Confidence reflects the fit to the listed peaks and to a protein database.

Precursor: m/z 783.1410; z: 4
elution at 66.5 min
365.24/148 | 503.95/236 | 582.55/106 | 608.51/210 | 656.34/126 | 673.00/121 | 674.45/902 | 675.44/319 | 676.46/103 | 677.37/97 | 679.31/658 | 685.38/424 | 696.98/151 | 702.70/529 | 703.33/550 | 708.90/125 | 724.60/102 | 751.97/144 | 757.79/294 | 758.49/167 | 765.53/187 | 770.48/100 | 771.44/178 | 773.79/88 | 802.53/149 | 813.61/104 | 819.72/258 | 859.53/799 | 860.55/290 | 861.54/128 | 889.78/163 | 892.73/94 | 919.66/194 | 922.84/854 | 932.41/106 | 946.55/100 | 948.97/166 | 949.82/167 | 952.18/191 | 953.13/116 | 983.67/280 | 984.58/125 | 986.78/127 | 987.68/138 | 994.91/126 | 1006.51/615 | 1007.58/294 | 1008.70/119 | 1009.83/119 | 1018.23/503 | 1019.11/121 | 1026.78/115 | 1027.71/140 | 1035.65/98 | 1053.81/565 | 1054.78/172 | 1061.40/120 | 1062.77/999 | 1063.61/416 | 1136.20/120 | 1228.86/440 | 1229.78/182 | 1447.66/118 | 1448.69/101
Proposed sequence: TPAVTGEYLETADVKFDQSAFGQPIVSMK
Assignment confidence: 0.99
Alternatives: none in contention
Formula: C140H217N33O46S | Matched intensity: 49% | Backbone bonds with an ion: 13 of 28 | Neutral mass: 3128.535 Da | Order taken from the database: T1-E7, T11-A12, D13-V14, K15-D17, S19-A20, P24-V26, S27-K29
Ions assigned: 365.24 [y3], 503.95 [y9^2+], 656.34 [b7], 674.45 [y6], 675.44 [y6 isotope], 724.60 [b14^2+], 771.44 [y21^3+], 802.53 [y7], 859.53 [y8], 860.55 [y8 isotope], 919.66 [b17^2+], 932.41 [b9], 948.97 [y17^2+], 983.67 [b18^2+], 1006.51 [y9], 1007.58 [y9 isotope], 1018.23 [b19-H2O^2+], 1053.81 [b20-H2O^2+], 1061.40 [b10], 1062.77 [b20^2+], 1136.20 [b21^2+], 1228.86 [b23^2+], 1447.66 [b14], 1448.69 [b14 isotope]

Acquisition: Conditions of this sample: run type: fraction series; organism: Methanosaeta and Candidatus Velamenicoccus archaeovorus (enrichment culture); material: cells; medium: methanogenic medium with limonene as carbon source; extract: 10 000 S pellet (10kS cells); fraction: gel slice 02. The protein sample was treated with trypsin for digestion. Measured on LTQ Orbitrap Velos (CID). Low-resolution MS/MS; allow 0.5 m/z on fragment masses.